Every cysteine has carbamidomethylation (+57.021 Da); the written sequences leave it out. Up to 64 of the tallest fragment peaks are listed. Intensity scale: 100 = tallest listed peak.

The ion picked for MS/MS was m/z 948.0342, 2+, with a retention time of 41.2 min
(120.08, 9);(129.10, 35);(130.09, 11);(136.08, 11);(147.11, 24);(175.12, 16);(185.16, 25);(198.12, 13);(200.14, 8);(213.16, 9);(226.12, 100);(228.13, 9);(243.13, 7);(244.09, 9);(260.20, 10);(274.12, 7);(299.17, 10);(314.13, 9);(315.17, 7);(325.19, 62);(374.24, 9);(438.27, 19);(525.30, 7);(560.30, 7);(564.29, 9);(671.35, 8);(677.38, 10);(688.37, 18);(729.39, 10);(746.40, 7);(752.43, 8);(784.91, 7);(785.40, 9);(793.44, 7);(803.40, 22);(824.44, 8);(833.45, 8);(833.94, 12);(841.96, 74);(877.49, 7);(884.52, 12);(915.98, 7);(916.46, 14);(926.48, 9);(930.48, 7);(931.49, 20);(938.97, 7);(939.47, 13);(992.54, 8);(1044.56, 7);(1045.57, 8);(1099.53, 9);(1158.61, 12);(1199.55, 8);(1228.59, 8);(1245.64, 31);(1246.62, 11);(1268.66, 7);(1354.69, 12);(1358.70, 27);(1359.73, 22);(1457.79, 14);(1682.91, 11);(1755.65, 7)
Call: VIPQVLSNLKDQADNIK
Confidence: 0.99
Mods: none | Theoretical neutral mass: 1894.0524 Da | Error: +0.8 ppm | Intensity explained: 66% | Order not shown by the fragments: V1-I2, V5-L6, A13-D14
Ions assigned:
m/z 129.10: y1-H2O
m/z 130.09: y1-NH3
m/z 147.11: y1
m/z 185.16: a2
m/z 198.12: int. PQ-CO
m/z 200.14: int. QV-CO
m/z 213.16: b2
m/z 226.12: int. PQ
m/z 228.13: int. QV
m/z 244.09: int. DQ
m/z 260.20: y2
m/z 315.17: int. LSN
m/z 325.19: int. PQV
m/z 374.24: y3
m/z 438.27: b4
m/z 525.30: int. PQVLS
m/z 560.30: y5
m/z 671.35: y12-NH3(2+)
m/z 688.37: y6
m/z 729.39: y13(2+)
m/z 784.91: y14-NH3(2+)
m/z 793.44: y14(2+)
m/z 803.40: y7
m/z 833.45: y15-NH3(2+)
m/z 841.96: y15(2+)
m/z 931.49: y8
m/z 1044.56: y9
m/z 1045.57: y9 isotope
m/z 1158.61: y10
m/z 1245.64: y11
m/z 1457.79: y13
m/z 1682.91: y15

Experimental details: Conditions of this sample: run type: standard. Precursor fragmentation: HCD. Source: synthetic peptides.